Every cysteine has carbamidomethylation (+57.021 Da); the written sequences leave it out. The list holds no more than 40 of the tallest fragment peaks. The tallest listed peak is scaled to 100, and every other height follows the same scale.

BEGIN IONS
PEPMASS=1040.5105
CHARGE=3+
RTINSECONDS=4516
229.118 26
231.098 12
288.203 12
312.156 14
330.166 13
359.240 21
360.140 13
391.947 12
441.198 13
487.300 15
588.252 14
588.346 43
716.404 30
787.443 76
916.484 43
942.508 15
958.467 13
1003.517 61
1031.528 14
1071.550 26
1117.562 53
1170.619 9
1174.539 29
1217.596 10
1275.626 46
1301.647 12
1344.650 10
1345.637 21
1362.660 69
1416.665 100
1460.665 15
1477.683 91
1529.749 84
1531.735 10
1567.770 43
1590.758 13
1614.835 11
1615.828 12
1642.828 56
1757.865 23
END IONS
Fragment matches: 288.203: y2; 359.240: y3; 487.300: y4; 588.346: y5; 716.404: y6; 787.443: y7; 916.484: y8; 1003.517: y9; 1117.562: y10; 1275.626: y12; 1362.660: y13; 1477.683: y14; 1590.758: y15; 229.118: b2; 330.166: b3; 588.252: b5; 1174.539: b10; 1416.665: b12; 1529.749: b13; 1642.828: b14; 1757.865: b15; 1344.650: y13-H2O; 1345.637: y13-NH3; 1460.665: y14-NH3; 312.156: b3-H2O; 441.198: b4-H2O; 1614.835: a14; 231.098: int TE; 360.140: int TEE; 1615.828: a14 isotope
Leading candidate: DLTEEVEAMRLELIDSGTNSEAQTQALR
Estimated probability: 0.99
Runners-up: none close
PTMs: none | Theoretical neutral mass: 3118.5088 Da | Share of listed intensity explained: 86% | Bond coverage: 18 of 27 | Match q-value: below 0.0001 | Neutral mass: 3118.510 Da | Order taken from the database: D1-L2, V6-R10, L11-E12, G17-T18, L27-R28

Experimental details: The specimen is from Schistosoma mansoni. The sample: material: esophageal fragment; time: adult, 45 days after mouse infection. The digesting enzyme was trypsin.